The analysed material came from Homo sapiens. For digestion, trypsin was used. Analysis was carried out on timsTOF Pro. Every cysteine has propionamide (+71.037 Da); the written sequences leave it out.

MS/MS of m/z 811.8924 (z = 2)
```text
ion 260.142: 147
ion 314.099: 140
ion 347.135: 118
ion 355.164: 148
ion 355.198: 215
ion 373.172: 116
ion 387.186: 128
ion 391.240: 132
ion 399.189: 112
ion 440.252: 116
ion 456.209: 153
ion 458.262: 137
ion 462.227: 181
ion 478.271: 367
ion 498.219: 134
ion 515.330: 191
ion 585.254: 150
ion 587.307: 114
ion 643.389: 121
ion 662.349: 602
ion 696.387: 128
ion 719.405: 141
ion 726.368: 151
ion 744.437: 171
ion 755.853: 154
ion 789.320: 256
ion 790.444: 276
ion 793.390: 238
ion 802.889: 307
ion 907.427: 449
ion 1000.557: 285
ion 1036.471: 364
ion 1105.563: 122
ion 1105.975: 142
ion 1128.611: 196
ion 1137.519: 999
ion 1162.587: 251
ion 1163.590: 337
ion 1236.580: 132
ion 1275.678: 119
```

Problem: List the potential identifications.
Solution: {"IN[Deamidated]GTVTENMSLTDAR": "95%"}

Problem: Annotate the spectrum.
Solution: 462.227 y4 | 662.349 y6 +SL | 793.390 y7 +M | 907.427 y8 +N | 1036.471 y9 +E | 1137.519 y10 +T | 1236.580 y11 +V | 387.186 b4 | 587.307 b6 +VT | 802.889 precursor-18^2 | 373.172 N[Deamidated]GTV internal